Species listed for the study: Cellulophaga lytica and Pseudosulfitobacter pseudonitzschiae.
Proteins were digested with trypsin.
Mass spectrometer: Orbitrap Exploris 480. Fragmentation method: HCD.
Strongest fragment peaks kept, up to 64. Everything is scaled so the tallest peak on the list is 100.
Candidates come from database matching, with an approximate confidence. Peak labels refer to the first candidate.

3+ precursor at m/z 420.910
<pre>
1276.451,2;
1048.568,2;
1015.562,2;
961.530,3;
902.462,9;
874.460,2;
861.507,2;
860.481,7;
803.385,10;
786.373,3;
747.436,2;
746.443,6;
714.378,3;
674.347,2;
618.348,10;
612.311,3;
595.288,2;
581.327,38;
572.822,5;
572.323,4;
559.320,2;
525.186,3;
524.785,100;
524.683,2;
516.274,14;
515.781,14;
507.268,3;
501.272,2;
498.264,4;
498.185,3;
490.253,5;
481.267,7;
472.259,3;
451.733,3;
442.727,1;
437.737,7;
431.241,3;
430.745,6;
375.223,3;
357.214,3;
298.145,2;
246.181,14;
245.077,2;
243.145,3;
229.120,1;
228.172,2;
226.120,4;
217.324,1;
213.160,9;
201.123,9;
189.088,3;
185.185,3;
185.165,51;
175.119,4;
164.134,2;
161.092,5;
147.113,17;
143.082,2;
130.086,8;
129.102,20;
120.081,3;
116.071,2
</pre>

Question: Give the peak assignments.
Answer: 147.113 = y1 +K | 246.181 = y2 +V | 375.223 = y3 +E | 490.253 = y4 +D | 618.348 = y5 +K | 746.443 = y6 +K | 860.481 = y7 +N | 430.745 = y7^2 | 961.530 = y8 +T | 481.267 = y8^2 | 1048.568 = y9 +S | 524.785 = y9^2 | 581.327 = y10^2 +I | 213.160 = b2 +VI | 129.102 = y1-H2O | 130.086 = y1-NH3 | 228.172 = y2-H2O | 357.214 = y3-H2O | 472.259 = y8-H2O^2 | 515.781 = y9-H2O^2 | 516.274 = y9-NH3^2 | 572.323 = y10-H2O^2 | 572.822 = y10-NH3^2 | 185.165 = a2 | 161.092 = internal ST-CO | 189.088 = internal ST | 201.123 = internal IS | 229.120 = internal EV | 243.145 = internal NK | 245.077 = internal DE

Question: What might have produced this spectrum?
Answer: VISTNKKDEVK
How sure: secure, 99%

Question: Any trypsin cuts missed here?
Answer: 2, after K6 and K7.

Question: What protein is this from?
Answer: Pyruvate kinase (Celly_1256, F0RGQ5, Cellulophaga lytica), residues 135 to 145.

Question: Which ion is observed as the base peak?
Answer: For m/z 524.785, the assignment is y9^2: the last 9 residues (STNKKDEVK), charge 2+.

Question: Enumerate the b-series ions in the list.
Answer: b2.